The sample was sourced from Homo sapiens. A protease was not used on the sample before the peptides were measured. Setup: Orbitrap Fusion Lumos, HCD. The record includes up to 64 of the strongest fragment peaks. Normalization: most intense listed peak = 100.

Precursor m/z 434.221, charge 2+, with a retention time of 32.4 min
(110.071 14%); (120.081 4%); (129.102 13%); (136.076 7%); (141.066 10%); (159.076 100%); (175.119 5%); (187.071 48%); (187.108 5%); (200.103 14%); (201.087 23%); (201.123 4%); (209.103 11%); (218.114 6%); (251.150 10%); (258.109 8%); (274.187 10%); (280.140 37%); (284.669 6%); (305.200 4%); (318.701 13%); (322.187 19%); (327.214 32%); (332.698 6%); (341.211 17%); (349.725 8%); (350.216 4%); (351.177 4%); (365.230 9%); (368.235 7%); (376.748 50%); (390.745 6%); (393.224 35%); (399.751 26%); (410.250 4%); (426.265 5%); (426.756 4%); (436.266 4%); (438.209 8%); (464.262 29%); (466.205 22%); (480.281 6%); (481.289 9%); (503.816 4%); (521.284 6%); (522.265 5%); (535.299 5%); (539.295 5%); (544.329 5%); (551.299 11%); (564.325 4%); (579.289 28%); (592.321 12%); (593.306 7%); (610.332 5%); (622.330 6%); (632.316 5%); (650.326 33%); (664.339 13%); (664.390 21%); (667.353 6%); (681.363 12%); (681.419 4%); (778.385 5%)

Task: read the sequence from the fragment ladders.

A precursor at m/z 434.221 with charge 2+ means a neutral mass of 866.427 Da.

y-ion ladder, read starting at the C-terminus, from H2O plus a proton (19.018):
y2 218.114: +199.096 = a mass that would fit A + Q
y ion 539.295: +321.181 = residues not identified by this step
y ion 610.332: +71.037 = A
y ion 681.363: +71.031 = A
Gap from the last y ion to MH+: 186.07 = a mass that would fit W, or A + D, or E + G

b series, read from the N-terminus, starting from a proton (1.007):
b ion 187.071: +186.064 = a mass that would fit W, or A + D, or E + G
b ion 258.109: +71.038 = A
b ion 466.205: +208.096 = a mass that would fit A + H
b ion 579.289: +113.084 = L/I
b ion 650.326: +71.037 = A
b ion 778.385: +128.059 = Q
Last b ion to whole peptide (MH+, less water): 71.04 = A

Across the two ladders, b 466.205 to the complement of y 539.295: 137.06 = H

So far the sequence reads [gap 186.064]AAHLAQA, with masses in place of the unread parts. I and L are not distinguished.

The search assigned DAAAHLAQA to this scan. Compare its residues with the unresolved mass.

186.064 Da is DA, whose residues add up to 186.064.
The whole peptide comes to 866.425 Da, against 866.427 measured.

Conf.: very high, 99%
Peak labels: [(110.07, "Imm-H"), (159.08, "a2"), (187.07, "b2"), (200.10, "y2-H2O"), (201.09, "y2-NH3"), (218.11, "y2"), (258.11, "b3"), (280.14, "AAH internal"), (322.19, "AHL internal"), (351.18, "AAAH internal"), (393.22, "AAHL internal"), (438.21, "a5"), (466.21, "b5"), (522.27, "y5-NH3"), (539.30, "y5"), (579.29, "b6"), (593.31, "y6-NH3"), (610.33, "y6"), (622.33, "a7"), (632.32, "b7-H2O"), (650.33, "b7"), (664.34, "y7-NH3"), (681.36, "y7"), (778.39, "b8")]